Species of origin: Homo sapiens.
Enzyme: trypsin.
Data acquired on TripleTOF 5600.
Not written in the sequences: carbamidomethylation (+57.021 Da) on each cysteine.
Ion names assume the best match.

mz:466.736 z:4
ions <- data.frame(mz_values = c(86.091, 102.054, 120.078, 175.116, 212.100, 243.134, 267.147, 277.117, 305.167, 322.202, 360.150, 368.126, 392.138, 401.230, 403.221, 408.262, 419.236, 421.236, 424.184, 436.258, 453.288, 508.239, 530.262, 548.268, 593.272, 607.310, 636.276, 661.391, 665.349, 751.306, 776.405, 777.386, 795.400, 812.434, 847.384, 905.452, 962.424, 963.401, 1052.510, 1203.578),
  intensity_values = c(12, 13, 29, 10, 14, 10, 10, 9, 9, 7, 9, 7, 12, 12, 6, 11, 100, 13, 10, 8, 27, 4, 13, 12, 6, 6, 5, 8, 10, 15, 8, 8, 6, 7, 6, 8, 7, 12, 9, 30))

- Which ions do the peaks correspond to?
  419.236 -> y3, 1203.578 -> b10, 120.078 -> imm. F, 453.288 -> b4, 530.262 -> y4-H2O, 401.230 -> y3-H2O, 175.116 -> y1, 243.134 -> internal-LE, 424.184 -> internal-PNPD, 665.349 -> b6, 277.117 -> internal-FE, 305.167 -> y2-NH3, 1052.510 -> y8, 436.258 -> b4-NH3, 776.405 -> y6, 905.452 -> y7, 812.434 -> b7, 593.272 -> b10-H2O^2, 795.400 -> b7-NH3

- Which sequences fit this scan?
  {"KIPNPDFFEDLEPFR": 0.99}

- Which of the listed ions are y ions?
  y1, y3, y6, y7 and y8.

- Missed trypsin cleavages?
  Number missed: 1, directly after K1.

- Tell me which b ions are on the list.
  b4, b6, b7 and b10.

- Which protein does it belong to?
  Calnexin (CANX, P27824), residues 401 to 415.